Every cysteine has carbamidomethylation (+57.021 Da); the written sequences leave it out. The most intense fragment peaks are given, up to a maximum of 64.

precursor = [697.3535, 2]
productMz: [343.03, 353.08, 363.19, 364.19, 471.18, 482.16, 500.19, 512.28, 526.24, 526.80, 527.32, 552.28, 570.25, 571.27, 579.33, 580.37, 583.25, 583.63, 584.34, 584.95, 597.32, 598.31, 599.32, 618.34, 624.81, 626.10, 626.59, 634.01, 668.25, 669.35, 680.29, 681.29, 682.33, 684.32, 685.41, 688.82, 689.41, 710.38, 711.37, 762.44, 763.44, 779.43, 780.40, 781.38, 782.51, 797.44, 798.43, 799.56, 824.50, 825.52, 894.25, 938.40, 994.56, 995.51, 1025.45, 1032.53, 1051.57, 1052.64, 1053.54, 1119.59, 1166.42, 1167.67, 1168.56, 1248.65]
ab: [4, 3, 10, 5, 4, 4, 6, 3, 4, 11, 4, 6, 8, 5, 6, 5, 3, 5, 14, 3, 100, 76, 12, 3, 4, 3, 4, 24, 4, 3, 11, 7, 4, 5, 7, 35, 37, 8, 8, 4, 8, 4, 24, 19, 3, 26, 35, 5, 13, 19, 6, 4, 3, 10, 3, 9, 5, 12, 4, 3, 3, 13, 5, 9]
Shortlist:
1. GAVDGGLNIPHSEK, probability 0.99
Explained intensity: 39% | Taxon: Prymnesium parvum | Residues the ladder does not order: G1-D4, G6-L7, S12-K14
Identified fragments:
* 363.19 = y_3+
* 500.19 = y_4+
* 597.32 = y_5+
* 710.38 = y_6+
* 824.50 = y_7+
* 994.56 = y_9+
* 1051.57 = y_10+
* 526.24 = y_10++
* 343.03 = b_4+
* 570.25 = b_7+
* 684.32 = b_8+
* 797.44 = b_9+
* 482.16 = y_4-H2O+
* 579.33 = y_5-H2O+
* 1248.65 = y_12-NH3+
* 552.28 = b_7-H2O+
* 779.43 = b_9-H2O+
* 780.40 = b_9-NH3+
* 688.82 = parent-H2O++

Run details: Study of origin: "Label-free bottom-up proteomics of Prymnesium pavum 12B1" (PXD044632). In terms of species, the sample is from Prymnesium parvum. Recorded for this sample: strain: 12B1; material: lyophilized cell pellet; extract: tryptic peptides (urea/SDS lysate). The protein sample was treated with trypsin for digestion. Acquisition details: instrument Orbitrap Fusion, fragmentation CID. Fragment m/z values are accurate only to about 0.5.